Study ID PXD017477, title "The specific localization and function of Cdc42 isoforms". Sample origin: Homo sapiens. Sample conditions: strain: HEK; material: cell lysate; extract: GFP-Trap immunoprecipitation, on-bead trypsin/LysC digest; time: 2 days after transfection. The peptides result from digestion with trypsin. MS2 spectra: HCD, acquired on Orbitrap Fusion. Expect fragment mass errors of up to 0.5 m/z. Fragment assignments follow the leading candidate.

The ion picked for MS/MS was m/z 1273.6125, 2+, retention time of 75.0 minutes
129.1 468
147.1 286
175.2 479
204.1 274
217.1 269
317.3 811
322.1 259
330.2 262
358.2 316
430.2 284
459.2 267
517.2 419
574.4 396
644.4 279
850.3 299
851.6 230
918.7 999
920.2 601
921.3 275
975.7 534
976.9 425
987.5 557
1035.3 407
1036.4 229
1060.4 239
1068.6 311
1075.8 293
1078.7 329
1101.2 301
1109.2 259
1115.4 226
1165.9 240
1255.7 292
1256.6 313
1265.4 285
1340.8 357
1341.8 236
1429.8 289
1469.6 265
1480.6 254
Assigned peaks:
mz,ion
317.3,y3
920.2,y9
987.5,y18++
129.1,y1-H2O
517.2,y5
574.4,b5
1340.8,y13
1078.7,b9
850.3,b7
147.1,y1
430.2,y4
921.3,y9 isotope
217.1,b2
459.2,b4
330.2,b3
1109.2,y20++
1165.9,y21++
1060.4,b9-H2O
1341.8,y13 isotope
1115.4,b20++
Top hit: SELEDFELDKSADFSQSTSIGIK
Confidence: secure, 98%
Calculated monoisotopic mass: 2545.2072 Da
Error: +1.3 ppm
Cleavages seen: 12 of 22
Protein match: Fanconi anemia group I protein (FANCI, Q9NVI1)
Taxon: Homo sapiens
Precursor neutral mass: 2545.210 Da
Order not fixed by the main ion series: S1-E2, F6-E7, L8-D9, S11-F14, S15-T18, G21-I22